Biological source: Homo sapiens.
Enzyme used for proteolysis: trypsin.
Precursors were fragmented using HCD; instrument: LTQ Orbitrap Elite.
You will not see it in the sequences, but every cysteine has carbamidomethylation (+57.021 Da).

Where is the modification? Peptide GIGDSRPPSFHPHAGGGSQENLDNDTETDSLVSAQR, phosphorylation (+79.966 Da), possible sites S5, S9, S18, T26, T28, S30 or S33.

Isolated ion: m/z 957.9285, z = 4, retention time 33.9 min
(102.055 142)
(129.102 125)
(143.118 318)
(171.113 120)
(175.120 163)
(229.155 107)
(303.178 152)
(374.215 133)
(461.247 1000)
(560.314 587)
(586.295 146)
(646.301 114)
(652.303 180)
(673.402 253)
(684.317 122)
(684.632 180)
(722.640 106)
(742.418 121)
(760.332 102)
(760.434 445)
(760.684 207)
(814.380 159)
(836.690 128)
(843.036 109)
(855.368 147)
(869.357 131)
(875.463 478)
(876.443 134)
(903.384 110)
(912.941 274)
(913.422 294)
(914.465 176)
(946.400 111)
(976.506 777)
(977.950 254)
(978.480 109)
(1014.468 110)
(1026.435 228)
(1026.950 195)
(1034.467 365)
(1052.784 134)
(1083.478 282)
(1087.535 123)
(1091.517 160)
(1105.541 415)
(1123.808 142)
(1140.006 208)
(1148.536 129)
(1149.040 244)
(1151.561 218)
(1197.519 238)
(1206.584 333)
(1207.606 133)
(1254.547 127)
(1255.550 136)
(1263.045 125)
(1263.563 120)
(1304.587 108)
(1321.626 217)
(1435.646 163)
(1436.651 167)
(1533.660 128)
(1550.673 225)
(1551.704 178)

The modification is placed on S18, which gives GIGDSRPPSFHPHAGGGS[+79.9663]QENLDNDTETDSLVSAQR. Checked against b(21)^2 at 1083.478, b(23)^2 at 1197.519 and y(11) at 1206.584: S18 fits, no fit for T26. Fits S18, not S9: b(17)^2 at 814.380 and b(11) at 1151.561. Placement on S18 fits y(9) at 976.506, y(10) at 1105.541 and y(11) at 1206.584; placement on T28 does not.

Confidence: 0.90
Next best: GIGDSRPPS[+79.9663]FHPHAGGGSQENLDNDTETDSLVSAQR [0.10]
Assignments for the leading candidate: 102.055 is imm(E) | 143.118 is a(2) | 171.113 is b(2) | 175.120 is y(1) | 303.178 is y(2) | 374.215 is y(3) | 461.247 is y(4) | 560.314 is y(5) | 586.295 is b(6) | 652.303 is y(12)-H2O^2 | 673.402 is y(6) | 684.632 is b(20)^3 | 722.640 is b(21)^3 | 742.418 is y(7)-H2O | 760.332 is b(22)^3 | 760.434 is y(7) | 814.380 is b(17)^2 | 836.690 is b(24)^3 | 875.463 is y(8) | 912.941 is b(19)-H3PO4^2 | 976.506 is y(9) | 1026.435 is b(20)^2 | 1034.467 is b(21)-H3PO4^2 | 1052.784 is b(30)^3 | 1083.478 is b(21)^2 | 1087.535 is y(10)-H2O | 1105.541 is y(10) | 1140.006 is b(22)^2 | 1148.536 is b(23)-H3PO4^2 | 1149.040 is b(23)-H3PO4^2 isotope | 1151.561 is b(11) | 1197.519 is b(23)^2 | 1206.584 is y(11) | 1254.547 is b(24)^2 | 1263.045 is b(25)-H3PO4^2 | 1304.587 is y(12)-NH3 | 1321.626 is y(12) | 1435.646 is y(13) | 1436.651 is y(13) isotope | 1533.660 is y(14)-NH3 | 1550.673 is y(14)